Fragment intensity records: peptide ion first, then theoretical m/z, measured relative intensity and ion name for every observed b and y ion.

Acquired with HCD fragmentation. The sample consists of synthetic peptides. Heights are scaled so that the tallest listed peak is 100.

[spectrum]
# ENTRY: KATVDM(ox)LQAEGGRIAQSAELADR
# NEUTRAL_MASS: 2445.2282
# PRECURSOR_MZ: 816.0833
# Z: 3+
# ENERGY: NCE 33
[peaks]
  175.119 = 97 y1
  181.095 = 5 y3 2+
  258.145 = 6 b5 2+
  290.146 = 29 y2
  302.158 = 9 y5 2+
  361.183 = 100 y3
  474.267 = 17 y4
  480.741 = 17 y9 2+
  515.282 = 5 b5
  662.318 = 12 b6
  687.346 = 6 b13 2+
  889.437 = 4 y8
  960.474 = 56 y9
  1073.559 = 17 y10
  1160.562 = 10 b11
  1217.583 = 6 b12
  1373.684 = 16 b13

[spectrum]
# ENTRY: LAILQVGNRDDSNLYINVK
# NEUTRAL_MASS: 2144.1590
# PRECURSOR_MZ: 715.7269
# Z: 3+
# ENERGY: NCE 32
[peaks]
  147.113 = 26 y1
  185.128 = 100 b2
  246.181 = 19 y2
  298.213 = 59 b3
  360.224 = 35 y3
  411.297 = 6 b4
  473.308 = 18 y4
  483.298 = 2 b9 2+
  539.355 = 3 b5
  598.325 = 4 b11 2+
  636.372 = 26 y5
  638.424 = 1 b6
  641.841 = 6 b12 2+
  668.846 = 2 y11 2+
  698.863 = 6 b13 2+
  725.868 = 5 y12 2+
  749.456 = 6 y6
  754.379 = 57 y13 2+
  803.913 = 45 y14 2+
  809.488 = 1 b8
  867.942 = 58 y15 2+
  924.484 = 69 y16 2+
  950.531 = 1 y8
  981.026 = 20 y17 2+
  1016.545 = 12 y18 2+
  1065.557 = 8 y9
  1195.643 = 2 b11
  1282.675 = 1 b12
  1396.718 = 1 b13
  1507.750 = 5 y13
  1606.818 = 1 y14

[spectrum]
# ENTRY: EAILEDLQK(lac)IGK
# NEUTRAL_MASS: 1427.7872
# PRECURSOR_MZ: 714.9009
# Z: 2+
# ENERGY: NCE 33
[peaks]
  147.113 = 21 y1
  201.087 = 100 b2
  204.134 = 41 y2
  314.171 = 48 b3
  317.218 = 22 y3
  427.255 = 8 b4
  517.334 = 35 y4
  556.298 = 2 b5
  645.393 = 15 y5
  671.325 = 2 b6
  758.477 = 27 y6
  784.409 = 1 b7
  873.504 = 52 y7
  1002.547 = 81 y8
  1112.583 = 20 b9
  1115.631 = 70 y9
  1228.715 = 9 y10

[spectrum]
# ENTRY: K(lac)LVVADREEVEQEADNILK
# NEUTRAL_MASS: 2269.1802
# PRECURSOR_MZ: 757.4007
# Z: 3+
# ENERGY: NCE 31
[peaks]
  147.113 = 24 y1
  187.144 = 1 y3 2+
  244.166 = 1 y4 2+
  260.197 = 28 y2
  314.207 = 64 b2
  337.198 = 1 y6 2+
  373.281 = 5 y3
  413.276 = 66 b3
  427.758 = 1 b7 2+
  465.748 = 1 y8 2+
  487.324 = 17 y4
  492.280 = 2 b8 2+
  512.344 = 2 b4
  556.801 = 8 b9 2+
  583.381 = 1 b5
  602.351 = 8 y5
  606.335 = 1 b10 2+
  644.325 = 1 y11 2+
  670.856 = 4 b11 2+
  673.388 = 10 y6
  734.886 = 3 b12 2+
  786.897 = 9 y13 2+
  799.407 = 8 b13 2+
  802.430 = 16 y7
  844.410 = 5 y14 2+
  854.509 = 1 b7
  879.929 = 34 y15 2+
  892.439 = 2 b15 2+
  929.463 = 72 y16 2+
  949.461 = 1 b16 2+
  978.997 = 100 y17 2+
  1035.539 = 15 y18 2+
  1059.532 = 11 y9
  1062.545 = 3 b18 2+
  1112.595 = 5 b9
  1158.600 = 1 y10
  1211.663 = 5 b10
  1287.643 = 2 y11
  1340.706 = 4 b11
  1468.764 = 1 b12

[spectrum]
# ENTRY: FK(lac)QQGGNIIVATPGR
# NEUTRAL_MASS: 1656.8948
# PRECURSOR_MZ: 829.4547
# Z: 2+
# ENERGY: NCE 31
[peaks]
  175.119 = 100 y1
  232.140 = 2 y2
  329.193 = 71 y3
  348.192 = 37 b2
  430.241 = 17 y4
  473.243 = 2 b8 2+
  476.250 = 14 b3
  501.278 = 23 y5
  600.346 = 33 y6
  713.430 = 10 y7
  713.888 = 1 b13 2+
  718.352 = 2 b6
  826.515 = 6 y8
  940.557 = 1 y9
  945.479 = 9 b8
  997.579 = 6 y10
  1054.600 = 15 y11
  1182.659 = 10 y12
  1228.668 = 2 b11
  1310.718 = 10 y13

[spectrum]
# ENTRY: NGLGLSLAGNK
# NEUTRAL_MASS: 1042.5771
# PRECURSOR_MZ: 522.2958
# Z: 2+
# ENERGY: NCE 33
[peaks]
  147.113 = 23 y1
  285.156 = 43 b3
  342.177 = 14 b4
  351.711 = 1 y7 2+
  455.261 = 6 b5
  465.274 = 63 y10 2+
  502.298 = 24 y5
  542.293 = 3 b6
  589.330 = 53 y6
  655.377 = 1 b7
  702.414 = 19 y7
  759.436 = 100 y8
  783.436 = 1 b9
  929.541 = 13 y10

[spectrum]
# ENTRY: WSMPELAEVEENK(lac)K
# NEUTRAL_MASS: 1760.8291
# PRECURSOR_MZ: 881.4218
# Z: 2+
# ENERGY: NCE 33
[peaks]
  147.113 = 8 y1
  274.119 = 34 b2
  347.229 = 16 y2
  405.159 = 3 b3
  461.272 = 15 y3
  590.314 = 19 y4
  679.346 = 29 y11 2+
  719.357 = 30 y5
  744.866 = 7 y12 2+
  818.425 = 30 y6
  947.468 = 38 y7
  1018.505 = 54 y8
  1131.589 = 33 y9
  1260.632 = 19 y10
  1357.685 = 100 y11
  1415.615 = 4 b12
  1488.725 = 7 y12
  1575.757 = 7 y13

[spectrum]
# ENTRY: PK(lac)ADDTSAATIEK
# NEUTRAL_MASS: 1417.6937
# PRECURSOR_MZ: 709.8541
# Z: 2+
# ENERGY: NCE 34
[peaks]
  147.113 = 70 y1
  276.155 = 42 y2
  298.176 = 100 b2
  369.213 = 27 b3
  389.239 = 23 y3
  429.696 = 15 b8 2+
  484.240 = 38 b4
  490.287 = 35 y4
  561.324 = 18 y5
  599.267 = 22 b5
  632.361 = 16 y6
  787.347 = 12 b7
  820.441 = 12 y8
  858.384 = 16 b8
  929.421 = 17 b9
  935.468 = 10 y9
  1050.495 = 32 y10
  1121.532 = 89 y11
  1321.648 = 32 y12

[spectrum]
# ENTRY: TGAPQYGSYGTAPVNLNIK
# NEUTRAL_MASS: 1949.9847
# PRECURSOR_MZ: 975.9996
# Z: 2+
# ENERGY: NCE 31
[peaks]
  147.113 = 29 y1
  159.076 = 32 b2
  230.114 = 27 b3
  260.197 = 21 y2
  327.166 = 11 b4
  374.240 = 46 y3
  455.225 = 28 b5
  487.324 = 18 y4
  601.367 = 41 y5
  618.288 = 25 b6
  700.435 = 2 y6
  762.342 = 7 b8
  797.488 = 100 y7
  861.446 = 55 y16 2+
  868.525 = 42 y8
  896.965 = 5 y17 2+
  925.405 = 15 b9
  969.573 = 26 y9
  982.427 = 5 b10
  1026.594 = 73 y10
  1083.474 = 1 b11
  1154.511 = 3 b12
  1189.658 = 42 y11
  1276.690 = 34 y12
  1333.711 = 70 y13
  1464.675 = 1 b15
  1496.774 = 63 y14
  1624.833 = 4 y15
  1721.886 = 1 y16

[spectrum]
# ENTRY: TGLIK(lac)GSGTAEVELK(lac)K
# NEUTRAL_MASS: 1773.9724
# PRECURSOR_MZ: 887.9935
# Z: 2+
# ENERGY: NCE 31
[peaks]
  147.113 = 19 y1
  272.160 = 100 b3
  347.229 = 19 y2
  385.245 = 22 b4
  460.313 = 10 y3
  567.306 = 2 y10 2+
  585.361 = 20 b5
  589.356 = 25 y4
  593.819 = 1 b12 2+
  642.382 = 2 b6
  658.341 = 1 b13 2+
  688.424 = 7 y5
  695.875 = 11 y12 2+
  817.467 = 7 y6
  958.520 = 2 b10
  1046.573 = 13 y9
  1133.605 = 13 y10
  1186.631 = 7 b12
  1190.626 = 67 y11
  1315.674 = 1 b13
  1390.742 = 37 y12
  1616.911 = 1 y14

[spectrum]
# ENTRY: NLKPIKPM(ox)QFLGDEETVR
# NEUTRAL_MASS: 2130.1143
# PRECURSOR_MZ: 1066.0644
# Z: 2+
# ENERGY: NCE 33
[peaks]
  175.119 = 19 y1
  228.134 = 43 b2
  274.187 = 7 y2
  356.229 = 13 b3
  375.235 = 18 y3
  453.282 = 14 b4
  504.278 = 17 y4
  566.366 = 31 b5
  633.320 = 75 y5
  694.461 = 12 b6
  719.338 = 16 y12 2+
  783.385 = 28 y13 2+
  805.369 = 32 y7
  888.453 = 52 y15 2+
  918.453 = 14 y8
  952.501 = 15 y16 2+
  1065.521 = 25 y9
  1193.580 = 13 y10
  1437.668 = 100 y12
  1565.763 = 14 y13
  1775.900 = 34 y15

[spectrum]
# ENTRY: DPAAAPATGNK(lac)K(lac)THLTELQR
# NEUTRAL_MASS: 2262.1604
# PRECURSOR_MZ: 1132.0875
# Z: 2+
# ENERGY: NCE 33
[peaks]
  175.119 = 15 y1
  213.087 = 13 b2
  284.124 = 57 b3
  303.178 = 8 y2
  355.161 = 73 b4
  416.262 = 14 y3
  426.198 = 50 b5
  523.251 = 5 b6
  545.304 = 8 y4
  594.288 = 2 b7
  646.352 = 24 y5
  695.336 = 3 b8
  756.412 = 2 y11 2+
  759.436 = 22 y6
  784.923 = 7 y12 2+
  835.447 = 15 y13 2+
  870.966 = 6 y14 2+
  896.495 = 27 y7
  919.492 = 100 y15 2+
  955.010 = 20 y16 2+
  990.529 = 8 y17 2+
  997.543 = 36 y8
  1026.048 = 3 y18 2+
  1074.574 = 18 y19 2+
  1197.659 = 22 y9
  1397.775 = 8 y10
  1504.739 = 2 b14
  1511.818 = 10 y11
  1568.839 = 21 y12
  1617.823 = 3 b15
  1669.887 = 16 y13
  1740.924 = 7 y14
  1837.977 = 76 y15
  1909.014 = 10 y16
  1980.051 = 3 y17

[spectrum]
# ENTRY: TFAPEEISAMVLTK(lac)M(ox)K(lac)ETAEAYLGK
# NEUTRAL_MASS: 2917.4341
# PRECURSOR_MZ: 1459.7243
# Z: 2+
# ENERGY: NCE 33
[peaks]
  147.113 = 18 y1
  204.134 = 98 y2
  249.123 = 76 b2
  317.218 = 100 y3
  320.160 = 27 b3
  480.282 = 74 y4
  551.319 = 73 y5
  675.298 = 30 b6
  680.361 = 57 y6
  788.383 = 41 b7
  852.446 = 76 y8
  981.489 = 51 y9
  1181.605 = 57 y10
  1742.888 = 30 y14
  1841.957 = 28 y15